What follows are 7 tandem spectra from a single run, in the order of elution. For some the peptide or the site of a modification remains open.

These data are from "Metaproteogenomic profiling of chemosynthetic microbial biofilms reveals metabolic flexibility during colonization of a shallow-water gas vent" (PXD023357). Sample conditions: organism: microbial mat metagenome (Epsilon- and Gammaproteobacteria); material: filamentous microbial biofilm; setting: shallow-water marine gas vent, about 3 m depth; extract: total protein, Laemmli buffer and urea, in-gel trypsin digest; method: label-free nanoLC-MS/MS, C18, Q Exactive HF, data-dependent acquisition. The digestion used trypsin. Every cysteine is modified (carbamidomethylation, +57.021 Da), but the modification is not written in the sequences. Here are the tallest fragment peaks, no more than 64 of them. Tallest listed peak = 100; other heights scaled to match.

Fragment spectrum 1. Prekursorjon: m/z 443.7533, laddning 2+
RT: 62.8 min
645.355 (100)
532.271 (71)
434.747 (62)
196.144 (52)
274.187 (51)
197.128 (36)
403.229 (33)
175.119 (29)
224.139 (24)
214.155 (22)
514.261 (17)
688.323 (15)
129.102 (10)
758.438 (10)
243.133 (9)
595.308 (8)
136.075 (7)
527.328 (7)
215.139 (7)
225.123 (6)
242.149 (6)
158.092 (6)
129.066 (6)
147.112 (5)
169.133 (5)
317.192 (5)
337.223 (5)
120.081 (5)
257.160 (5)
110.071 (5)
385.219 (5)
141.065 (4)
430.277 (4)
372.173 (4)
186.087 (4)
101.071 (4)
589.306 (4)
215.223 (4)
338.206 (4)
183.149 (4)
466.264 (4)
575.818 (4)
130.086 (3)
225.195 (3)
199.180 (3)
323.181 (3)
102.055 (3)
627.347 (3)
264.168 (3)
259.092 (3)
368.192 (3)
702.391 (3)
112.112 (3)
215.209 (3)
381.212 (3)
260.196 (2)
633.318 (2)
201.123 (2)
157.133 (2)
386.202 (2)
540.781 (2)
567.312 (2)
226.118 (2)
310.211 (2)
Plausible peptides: not identified

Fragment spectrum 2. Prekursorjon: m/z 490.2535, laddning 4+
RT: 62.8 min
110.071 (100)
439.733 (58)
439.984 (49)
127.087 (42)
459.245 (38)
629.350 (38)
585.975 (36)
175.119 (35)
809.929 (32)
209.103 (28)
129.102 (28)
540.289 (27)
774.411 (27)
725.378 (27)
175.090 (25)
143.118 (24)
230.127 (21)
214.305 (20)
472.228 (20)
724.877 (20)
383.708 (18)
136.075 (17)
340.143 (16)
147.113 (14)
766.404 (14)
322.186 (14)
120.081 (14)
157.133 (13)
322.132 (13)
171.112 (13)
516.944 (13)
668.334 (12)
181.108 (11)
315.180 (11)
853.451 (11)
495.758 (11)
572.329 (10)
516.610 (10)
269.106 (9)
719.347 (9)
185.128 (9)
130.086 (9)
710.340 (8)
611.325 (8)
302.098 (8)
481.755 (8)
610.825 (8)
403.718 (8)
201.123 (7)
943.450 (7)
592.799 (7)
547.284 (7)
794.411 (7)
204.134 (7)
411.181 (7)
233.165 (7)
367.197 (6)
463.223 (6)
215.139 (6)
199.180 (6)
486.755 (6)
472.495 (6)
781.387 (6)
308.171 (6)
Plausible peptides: {"TTWRADALQ(+0.98)GLDGLHFR": 0.40}
Ion assignments: 110.071 immonium H | 459.245 y3 | 629.350 y5 | 175.119 y1 | 230.127 y3²⁺ | 322.186 y2 | 120.081 immonium F | 315.180 y5²⁺ | 572.329 y4 | 308.171 internal GLH

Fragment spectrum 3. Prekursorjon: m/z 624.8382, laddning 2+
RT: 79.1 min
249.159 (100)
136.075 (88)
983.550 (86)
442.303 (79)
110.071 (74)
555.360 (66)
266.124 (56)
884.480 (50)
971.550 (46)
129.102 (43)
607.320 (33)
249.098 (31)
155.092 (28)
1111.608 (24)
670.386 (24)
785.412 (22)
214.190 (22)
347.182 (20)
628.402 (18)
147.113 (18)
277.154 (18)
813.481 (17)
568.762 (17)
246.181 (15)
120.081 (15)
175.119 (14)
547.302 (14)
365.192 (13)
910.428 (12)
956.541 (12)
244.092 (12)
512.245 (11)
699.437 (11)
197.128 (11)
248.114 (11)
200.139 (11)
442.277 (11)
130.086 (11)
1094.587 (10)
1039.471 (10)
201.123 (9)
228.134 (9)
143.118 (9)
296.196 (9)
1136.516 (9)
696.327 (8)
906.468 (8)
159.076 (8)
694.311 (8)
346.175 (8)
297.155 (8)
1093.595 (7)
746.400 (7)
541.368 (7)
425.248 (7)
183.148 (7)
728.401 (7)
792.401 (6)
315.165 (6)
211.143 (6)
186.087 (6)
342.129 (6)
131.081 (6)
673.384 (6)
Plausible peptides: {"HQVVN(+0.98)DLPLGR": 0.99}
Formula: C54H89N17O17
Ion assignments: 983.550 y9 | 110.071 immonium H | 555.360 y5 | 266.124 b2 | 884.480 y8 | 249.098 b2-NH3 | 1111.608 y10 | 670.386 y6 | 785.412 y7 | 347.182 b3-H2O | 175.119 y1 | 547.302 y10-H2O²⁺ | 365.192 b3 | 248.114 b2-H2O | 200.139 internal QV-CO | 442.277 y4 | 1094.587 y10-NH3 | 228.134 internal QV | 694.311 b6 | 1093.595 y10-H2O | 425.248 y4-NH3 | 183.148 internal LP-CO | 211.143 internal LP

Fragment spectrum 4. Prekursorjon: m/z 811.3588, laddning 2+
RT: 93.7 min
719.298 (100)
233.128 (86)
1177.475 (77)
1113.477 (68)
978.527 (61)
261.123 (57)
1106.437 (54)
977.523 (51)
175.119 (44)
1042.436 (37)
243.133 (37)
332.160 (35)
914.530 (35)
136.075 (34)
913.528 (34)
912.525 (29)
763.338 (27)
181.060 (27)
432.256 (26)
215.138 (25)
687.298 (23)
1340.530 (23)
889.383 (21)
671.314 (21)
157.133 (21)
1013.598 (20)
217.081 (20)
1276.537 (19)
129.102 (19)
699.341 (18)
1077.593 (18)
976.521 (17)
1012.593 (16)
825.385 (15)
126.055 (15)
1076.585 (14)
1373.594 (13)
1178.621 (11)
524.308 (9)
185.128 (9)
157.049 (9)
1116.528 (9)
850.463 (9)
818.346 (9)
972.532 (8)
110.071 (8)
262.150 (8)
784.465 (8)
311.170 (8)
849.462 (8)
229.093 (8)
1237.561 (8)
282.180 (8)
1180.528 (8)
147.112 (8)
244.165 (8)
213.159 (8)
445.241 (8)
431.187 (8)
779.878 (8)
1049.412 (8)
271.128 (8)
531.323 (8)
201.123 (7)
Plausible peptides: {"LAPYAGCAM(+15.99)GEYFR": 0.85, "IAPYAGCAM(+15.99)GEYFR": 0.15}
These differ only by I and L, which have the same mass.
Formula: C72H104N18O21S2
Ion assignments under the best match: 719.298 y12²⁺ | 1177.475 y10 | 1113.477 y10-CH4SO | 1106.437 y9 | 175.119 y1 | 1042.436 y9-CH4SO | 332.160 internal APY | 136.075 immonium Y | 687.298 y12-CH4SO²⁺ | 1340.530 y11 | 889.383 y7 | 671.314 y5 | 157.133 a2 | 1276.537 y11-CH4SO | 825.385 y7-CH4SO | 1373.594 y12-CH4SO | 185.128 b2 | 818.346 y6 | 282.180 b3 | 445.241 b4 | 1049.412 y8

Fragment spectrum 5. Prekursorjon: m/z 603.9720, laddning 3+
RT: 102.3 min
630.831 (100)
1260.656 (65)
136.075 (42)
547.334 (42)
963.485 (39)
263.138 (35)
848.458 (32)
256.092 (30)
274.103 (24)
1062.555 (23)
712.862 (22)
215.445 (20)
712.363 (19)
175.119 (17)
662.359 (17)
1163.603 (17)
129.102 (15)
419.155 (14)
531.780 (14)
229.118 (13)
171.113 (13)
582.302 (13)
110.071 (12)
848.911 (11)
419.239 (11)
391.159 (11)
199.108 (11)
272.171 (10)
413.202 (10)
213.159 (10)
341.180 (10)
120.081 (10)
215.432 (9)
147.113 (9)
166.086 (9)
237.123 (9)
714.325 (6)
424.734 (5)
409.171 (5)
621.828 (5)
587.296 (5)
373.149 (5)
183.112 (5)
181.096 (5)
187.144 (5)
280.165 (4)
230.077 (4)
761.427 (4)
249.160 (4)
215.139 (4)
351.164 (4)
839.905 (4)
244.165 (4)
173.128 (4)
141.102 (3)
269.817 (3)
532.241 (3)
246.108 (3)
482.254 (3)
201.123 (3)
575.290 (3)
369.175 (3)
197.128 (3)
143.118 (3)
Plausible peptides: {"LN(+0.98)GTYPTVDSVDKFPR": 0.90}
Formula: C81H124N20O27
Ion assignments: 630.831 y11²⁺ | 1260.656 y11 | 136.075 immonium Y | 547.334 y4 | 963.485 y8 | 848.458 y7 | 256.092 internal N(+0.98)GT-H2O | 274.103 internal N(+0.98)GT | 1062.555 y9 | 712.862 y12²⁺+i | 712.363 y12²⁺ | 175.119 y1 | 662.359 y5 | 1163.603 y10 | 531.780 y9²⁺ | 229.118 b2 | 171.113 internal PT-CO | 582.302 y10²⁺ | 848.911 y15²⁺ | 419.239 y3 | 199.108 internal PT | 272.171 y2 | 413.202 internal PTVD | 120.081 immonium F | 424.734 y7²⁺ | 621.828 y11-H2O²⁺ | 181.096 internal PT-H2O | 761.427 y6 | 839.905 y15-H2O²⁺ | 532.241 b5-H2O | 201.123 a2 | 369.175 b4-H2O

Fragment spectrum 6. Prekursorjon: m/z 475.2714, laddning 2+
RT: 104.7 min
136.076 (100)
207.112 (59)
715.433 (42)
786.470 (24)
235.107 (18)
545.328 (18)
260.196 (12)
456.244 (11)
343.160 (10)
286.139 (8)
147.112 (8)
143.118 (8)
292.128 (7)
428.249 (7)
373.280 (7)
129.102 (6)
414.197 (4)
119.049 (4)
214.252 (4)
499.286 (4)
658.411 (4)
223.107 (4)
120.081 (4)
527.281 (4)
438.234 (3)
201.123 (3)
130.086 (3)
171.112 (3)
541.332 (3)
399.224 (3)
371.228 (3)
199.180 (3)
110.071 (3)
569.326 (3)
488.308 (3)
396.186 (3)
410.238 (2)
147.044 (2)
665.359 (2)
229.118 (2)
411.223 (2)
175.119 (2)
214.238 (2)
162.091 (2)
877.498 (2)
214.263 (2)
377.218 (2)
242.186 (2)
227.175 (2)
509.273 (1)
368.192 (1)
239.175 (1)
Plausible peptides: unidentified

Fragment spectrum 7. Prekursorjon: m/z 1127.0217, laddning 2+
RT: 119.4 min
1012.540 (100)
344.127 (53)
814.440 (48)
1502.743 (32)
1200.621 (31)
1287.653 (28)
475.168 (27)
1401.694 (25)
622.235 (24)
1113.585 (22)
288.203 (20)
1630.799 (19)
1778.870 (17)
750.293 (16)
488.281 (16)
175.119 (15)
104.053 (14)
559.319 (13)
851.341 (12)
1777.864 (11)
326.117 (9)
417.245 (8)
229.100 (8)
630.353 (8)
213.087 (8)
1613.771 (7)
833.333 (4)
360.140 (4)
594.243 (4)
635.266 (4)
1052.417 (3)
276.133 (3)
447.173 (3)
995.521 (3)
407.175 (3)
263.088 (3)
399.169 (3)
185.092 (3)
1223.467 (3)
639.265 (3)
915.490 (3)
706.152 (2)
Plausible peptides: {"DPMMFQTNSATP(+15.99)TPSAAAEIR at M+1": 0.99}
Formula: C94H150N26O34S2
Ion assignments: 344.127 b3 | 814.440 y8 | 1502.743 y15 | 1200.621 y12 | 1287.653 y13 | 475.168 b4 | 1401.694 y14 | 622.235 b5 | 288.203 y2 | 1630.799 y16 | 1778.870 y17+i | 750.293 b6 | 488.281 y4 | 175.119 y1 | 104.053 immonium M | 559.319 y5 | 851.341 b7 | 1777.864 y17 | 326.117 b3-H2O | 417.245 y3 | 229.100 internal PM | 630.353 y6 | 213.087 b2 | 1613.771 y16-NH3 | 833.333 b7-H2O | 360.140 internal PMM | 594.243 a5 | 635.266 internal PMMFQ | 1052.417 b9 | 276.133 internal FQ | 447.173 a4 | 407.175 internal MFQ | 263.088 internal MM | 185.092 a2 | 915.490 y9